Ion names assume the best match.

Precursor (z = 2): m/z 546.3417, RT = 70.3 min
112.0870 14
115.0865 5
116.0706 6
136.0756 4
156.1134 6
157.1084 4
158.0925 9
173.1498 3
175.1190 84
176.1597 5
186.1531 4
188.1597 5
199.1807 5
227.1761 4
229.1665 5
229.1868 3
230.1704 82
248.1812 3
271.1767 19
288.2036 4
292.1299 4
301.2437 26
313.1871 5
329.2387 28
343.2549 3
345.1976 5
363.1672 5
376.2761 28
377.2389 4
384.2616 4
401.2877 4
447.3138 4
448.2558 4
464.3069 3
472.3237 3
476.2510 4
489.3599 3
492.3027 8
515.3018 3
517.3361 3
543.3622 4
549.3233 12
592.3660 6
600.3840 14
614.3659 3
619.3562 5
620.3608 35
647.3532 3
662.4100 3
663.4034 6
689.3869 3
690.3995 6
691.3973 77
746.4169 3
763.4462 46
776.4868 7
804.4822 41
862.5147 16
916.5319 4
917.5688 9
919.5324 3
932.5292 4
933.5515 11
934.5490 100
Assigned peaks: {"y1 +R": 175.1190, "y2 +L": 288.2036, "y3 +L": 401.2877, "y4 +A": 472.3237, "y5 +A": 543.3622, "y6 +G": 600.3840, "y7 +Y": 763.4462, "b1 +[TMT6plex]-V": 329.2387, "b2 +Y": 492.3027, "b3 +G": 549.3233, "b4 +A": 620.3608, "b5 +A": 691.3973, "b6 +L": 804.4822, "b7 +L": 917.5688, "y1-H2O": 157.1084, "y1-NH3": 158.0925, "y2-NH3": 271.1767, "y3-NH3": 384.2616, "y7-NH3": 746.4169, "a1": 301.2437, "a2": 464.3069, "a4": 592.3660, "a5": 663.4034, "a6": 776.4868, "internal LL-CO": 199.1807, "internal LL": 227.1761, "internal YGA": 292.1299, "internal GAAL": 313.1871, "internal YGAA": 363.1672, "R-NH3 immonium": 112.0870, "Y immonium": 136.0756, "tag ion": 230.1704}
Assignment: [TMT6plex]-VYGAALLR [99%]
Modifications: a TMT 6/10/11-plex tag on the N-terminus | Calculated monoisotopic mass: 1090.6702 Da | Observed mass: 1090.669 Da

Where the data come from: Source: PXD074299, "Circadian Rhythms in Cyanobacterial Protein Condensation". The analysed material came from Synechococcus elongatus PCC 7942 = FACHB-805. The peptides come from proteins digested with trypsin. Measured on Orbitrap Fusion Lumos (HCD).